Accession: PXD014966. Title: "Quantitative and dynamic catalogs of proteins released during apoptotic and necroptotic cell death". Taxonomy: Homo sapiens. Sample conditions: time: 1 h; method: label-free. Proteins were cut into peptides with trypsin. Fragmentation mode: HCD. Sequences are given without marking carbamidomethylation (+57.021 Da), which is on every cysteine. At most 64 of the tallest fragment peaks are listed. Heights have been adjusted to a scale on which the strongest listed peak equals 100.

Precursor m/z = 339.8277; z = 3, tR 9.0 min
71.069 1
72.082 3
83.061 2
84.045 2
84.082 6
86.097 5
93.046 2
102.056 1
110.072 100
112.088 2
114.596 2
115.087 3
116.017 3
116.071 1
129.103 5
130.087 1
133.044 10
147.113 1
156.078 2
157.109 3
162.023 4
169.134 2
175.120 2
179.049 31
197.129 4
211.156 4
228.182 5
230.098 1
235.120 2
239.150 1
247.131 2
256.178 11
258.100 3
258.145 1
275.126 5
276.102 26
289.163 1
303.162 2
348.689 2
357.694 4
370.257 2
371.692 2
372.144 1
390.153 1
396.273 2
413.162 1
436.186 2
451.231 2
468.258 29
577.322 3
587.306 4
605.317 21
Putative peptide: RVPDHHPC (confident, 99%)
Mods: only the fixed ones
Mass error: +0.2 ppm
Bond coverage: 5 of 7
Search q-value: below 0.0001
Species: Homo sapiens
Measured neutral mass: 1016.461 Da
Order not shown by the fragments: R1-V2, P3-D4
Annotation: 110.07: immonium H, 179.05: y(1), 468.26: b(4), 276.10: y(2), 605.32: b(5), 256.18: b(2), 133.04: immonium C(cam), 275.13: int HH, 228.18: a(2), 587.31: b(5)-H2O, 197.13: int VP, 72.08: immonium V, 577.32: a(5), 112.09: immonium R-NH3, 371.69: b(6) 2+, 235.12: int HP, 169.13: int VP-CO, 247.13: int HH-CO, 451.23: b(4)-NH3, 303.16: b(5) 2+, 239.15: b(2)-NH3, 390.15: int DHH, 413.16: y(3)